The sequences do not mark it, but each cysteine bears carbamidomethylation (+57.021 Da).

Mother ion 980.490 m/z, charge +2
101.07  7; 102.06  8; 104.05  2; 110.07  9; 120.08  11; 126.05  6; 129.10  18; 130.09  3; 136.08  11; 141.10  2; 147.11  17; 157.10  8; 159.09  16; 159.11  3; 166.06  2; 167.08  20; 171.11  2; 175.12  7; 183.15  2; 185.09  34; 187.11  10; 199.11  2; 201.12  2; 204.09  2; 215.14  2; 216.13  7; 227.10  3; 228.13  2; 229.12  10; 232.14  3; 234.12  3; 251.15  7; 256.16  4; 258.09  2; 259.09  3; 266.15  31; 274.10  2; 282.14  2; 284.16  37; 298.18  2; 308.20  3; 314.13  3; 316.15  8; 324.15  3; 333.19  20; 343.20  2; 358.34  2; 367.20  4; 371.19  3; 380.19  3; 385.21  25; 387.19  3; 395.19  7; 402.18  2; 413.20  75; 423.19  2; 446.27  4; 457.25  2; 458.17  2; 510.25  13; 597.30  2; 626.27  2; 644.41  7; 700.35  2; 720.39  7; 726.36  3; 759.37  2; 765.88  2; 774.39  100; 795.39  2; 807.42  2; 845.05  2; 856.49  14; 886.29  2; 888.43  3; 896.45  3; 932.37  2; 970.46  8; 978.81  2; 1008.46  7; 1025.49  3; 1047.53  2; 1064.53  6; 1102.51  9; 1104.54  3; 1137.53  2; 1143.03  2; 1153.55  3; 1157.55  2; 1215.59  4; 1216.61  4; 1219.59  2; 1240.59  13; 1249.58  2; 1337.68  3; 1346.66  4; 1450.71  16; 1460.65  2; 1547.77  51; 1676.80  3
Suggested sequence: PSVEPPLSQETFSDLWK 99%
Formula: C90H134N20O29; Cleavages seen: 11 of 16; From protein: Cellular tumor antigen p53 (TP53, P04637); Species: Homo sapiens; Neutral mass: 1958.965 Da; Order taken from the database: P1-S2, P6-L7, T11-D14
Identified fragments: 101.07 is imm(Q) | 102.06 is imm(E) | 120.08 is imm(F) | 129.10 is y1-H2O | 130.09 is y1-NH3 | 147.11 is y1 | 157.10 is a2 | 159.09 is imm(W) | 159.11 is int. SV-CO | 167.08 is b2-H2O | 185.09 is b2 | 187.11 is int. SV | 199.11 is int. EP-CO | 201.12 is int. LS | 227.10 is int. EP | 229.12 is int. VE | 256.16 is a3 | 266.15 is b3-H2O | 284.16 is b3 | 298.18 is int. PLS | 308.20 is int. PPL | 316.15 is int. SVE | 324.15 is int. EPP | 333.19 is y2 | 385.21 is a4 | 395.19 is b4-H2O | 413.20 is b4 | 446.27 is y3 | 510.25 is b5 | 720.39 is b7 | 765.88 is y13-NH3++ | 774.39 is y13++ | 807.42 is b8 | 896.45 is y7 | 1008.46 is y8-NH3 | 1025.49 is y8 | 1064.53 is b10 | 1153.55 is y9 | 1240.59 is y10 | 1450.71 is y12 | 1547.77 is y13 | 1676.80 is y14

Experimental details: The sample was sourced from Homo sapiens. Fragment ions were generated by HCD.